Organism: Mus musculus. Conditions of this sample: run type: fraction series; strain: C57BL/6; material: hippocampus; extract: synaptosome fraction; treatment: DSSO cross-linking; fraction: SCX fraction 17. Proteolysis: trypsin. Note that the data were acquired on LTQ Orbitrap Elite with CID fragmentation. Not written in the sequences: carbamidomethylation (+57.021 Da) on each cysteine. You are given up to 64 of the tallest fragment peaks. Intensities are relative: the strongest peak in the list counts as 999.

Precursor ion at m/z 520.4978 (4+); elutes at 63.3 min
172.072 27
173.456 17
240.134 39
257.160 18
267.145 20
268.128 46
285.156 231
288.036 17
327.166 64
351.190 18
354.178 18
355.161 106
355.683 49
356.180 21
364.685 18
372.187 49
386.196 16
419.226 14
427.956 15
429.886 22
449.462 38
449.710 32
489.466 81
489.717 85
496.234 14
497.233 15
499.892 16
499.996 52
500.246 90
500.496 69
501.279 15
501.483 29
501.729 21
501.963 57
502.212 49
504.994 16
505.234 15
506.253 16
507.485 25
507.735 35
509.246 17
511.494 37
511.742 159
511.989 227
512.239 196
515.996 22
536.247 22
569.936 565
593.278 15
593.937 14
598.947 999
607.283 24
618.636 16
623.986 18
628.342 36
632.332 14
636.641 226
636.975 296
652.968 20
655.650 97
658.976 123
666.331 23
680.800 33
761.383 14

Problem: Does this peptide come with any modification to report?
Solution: Yes. To report: oxidation on M8.

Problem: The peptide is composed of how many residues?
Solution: Peptide length = 19 residues.

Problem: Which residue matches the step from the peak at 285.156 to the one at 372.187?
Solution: They sit 87.031 apart, and that matches serine (S) (residue mass 87.032).

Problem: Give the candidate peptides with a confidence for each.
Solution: NGLSPLHM(ox)AAQGDHVECVK, firm

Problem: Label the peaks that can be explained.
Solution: 172.07 is b2+; 257.16 is a3+; 267.15 is b3-H2O+; 268.13 is y4++; 285.16 is b3+; 351.19 is b7-H2O++; 354.18 is b4-H2O+; 355.16 is b4-NH3+; 372.19 is b4+; 386.20 is y6++; 449.46 is y16++++; 449.71 is y16++++ 13C; 496.23 is b10-NH3++; 499.89 is y13+++; 516.00 is prec-H2O++++; 536.25 is y9++; 569.94 is y15+++; 598.95 is y16+++; 607.28 is y11++; 636.64 is y17+++; 636.98 is y17+++ 13C; 655.65 is y18+++; 680.80 is y12++